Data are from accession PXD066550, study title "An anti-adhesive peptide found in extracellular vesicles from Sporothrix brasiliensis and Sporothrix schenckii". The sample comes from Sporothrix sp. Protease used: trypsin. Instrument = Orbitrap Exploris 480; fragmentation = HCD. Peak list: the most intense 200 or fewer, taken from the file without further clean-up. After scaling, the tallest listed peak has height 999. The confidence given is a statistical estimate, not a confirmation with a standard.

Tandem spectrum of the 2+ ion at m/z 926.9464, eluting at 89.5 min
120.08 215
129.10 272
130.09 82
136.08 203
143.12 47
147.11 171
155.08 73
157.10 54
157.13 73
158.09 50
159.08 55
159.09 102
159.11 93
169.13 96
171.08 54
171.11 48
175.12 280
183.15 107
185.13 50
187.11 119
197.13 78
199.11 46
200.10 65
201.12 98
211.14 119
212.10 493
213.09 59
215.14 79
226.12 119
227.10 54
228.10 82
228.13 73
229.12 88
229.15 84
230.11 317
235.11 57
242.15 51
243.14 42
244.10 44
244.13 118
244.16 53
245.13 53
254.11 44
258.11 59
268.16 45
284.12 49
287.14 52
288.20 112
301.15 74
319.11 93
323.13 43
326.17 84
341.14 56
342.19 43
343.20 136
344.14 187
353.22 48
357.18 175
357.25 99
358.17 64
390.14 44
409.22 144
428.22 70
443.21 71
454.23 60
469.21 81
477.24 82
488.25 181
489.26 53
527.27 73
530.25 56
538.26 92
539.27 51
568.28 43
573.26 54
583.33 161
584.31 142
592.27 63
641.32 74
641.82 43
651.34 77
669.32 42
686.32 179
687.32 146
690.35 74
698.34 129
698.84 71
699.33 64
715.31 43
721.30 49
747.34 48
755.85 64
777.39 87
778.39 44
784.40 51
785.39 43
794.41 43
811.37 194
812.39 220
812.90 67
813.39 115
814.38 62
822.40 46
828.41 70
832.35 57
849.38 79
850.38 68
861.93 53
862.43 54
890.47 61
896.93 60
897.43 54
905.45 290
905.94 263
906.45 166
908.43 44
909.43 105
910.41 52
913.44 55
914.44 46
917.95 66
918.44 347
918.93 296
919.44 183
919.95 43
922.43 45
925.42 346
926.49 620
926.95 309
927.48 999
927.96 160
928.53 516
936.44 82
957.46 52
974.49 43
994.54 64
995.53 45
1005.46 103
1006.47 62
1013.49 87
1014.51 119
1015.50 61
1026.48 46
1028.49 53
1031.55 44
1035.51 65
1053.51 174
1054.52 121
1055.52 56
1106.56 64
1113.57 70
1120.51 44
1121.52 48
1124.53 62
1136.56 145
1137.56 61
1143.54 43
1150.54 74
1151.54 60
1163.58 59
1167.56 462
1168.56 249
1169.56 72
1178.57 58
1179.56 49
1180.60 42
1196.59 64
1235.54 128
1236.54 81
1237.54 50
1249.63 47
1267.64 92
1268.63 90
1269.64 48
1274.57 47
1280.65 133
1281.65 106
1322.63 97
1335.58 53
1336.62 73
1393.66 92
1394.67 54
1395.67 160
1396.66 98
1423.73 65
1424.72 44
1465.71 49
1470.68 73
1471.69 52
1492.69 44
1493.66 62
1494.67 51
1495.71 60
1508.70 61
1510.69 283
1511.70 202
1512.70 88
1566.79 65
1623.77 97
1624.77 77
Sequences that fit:
1. [+43.0058]-SVLDDINKNC[+57.0215]LESFR (0.85)
PTMs: carbamylation on the N-terminus and carbamidomethylation on C10
Formula: C77H125N23O28S
Calculated mass: 1851.8785 Da
Mass error: -0.1 ppm
Intensity explained: 33%
Backbone bonds with an ion: 12 of 14
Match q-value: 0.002
From protein: NADH-ubiquinone oxidoreductase (NdufA8, A0ABP0DY93)
Location: 82-96
Annotation: 175.12 -> y1 | 409.22 -> y3 | 538.26 -> y4 | 651.34 -> y5 | 811.37 -> y6 | 1053.51 -> y8 | 527.27 -> y8^2 | 1167.56 -> y9 | 1280.65 -> y10 | 1395.67 -> y11 | 698.34 -> y11^2 | 1510.69 -> y12 | 755.85 -> y12^2 | 1623.77 -> y13 | 812.39 -> y13^2 | 861.93 -> y14^2 | 230.11 -> b2 | 343.20 -> b3 | 573.26 -> b5 | 686.32 -> b6 | 158.09 -> y1-17 | 1035.51 -> y8-18 | 1150.54 -> y9-17 | 1492.69 -> y12-18 | 1493.66 -> y12-17 | 747.34 -> y12-17^2 | 212.10 -> b2-18 | 917.95 -> prec-18^2 | 918.44 -> prec-17^2 | 344.14 -> internal LDD | 443.21 -> internal VLDD | 120.08 -> imm(F) | 539.27 -> y4 isotope | 687.32 -> b6 isotope | 698.84 -> y11^2 isotope | 812.90 -> y13^2 isotope | 813.39 -> y13^2 2nd isotope | 862.43 -> y14^2 isotope | 918.93 -> prec-17^2 isotope | 919.44 -> prec-17^2 2nd isotope | 919.95 -> prec-17^2 3rd isotope | 1054.52 -> y8 isotope | 1055.52 -> y8 2nd isotope | 1151.54 -> y9-17 isotope | 1168.56 -> y9 isotope | 1169.56 -> y9 2nd isotope | 1281.65 -> y10 isotope | 1396.66 -> y11 isotope | 1494.67 -> y12-17 isotope | 1624.77 -> y13 isotope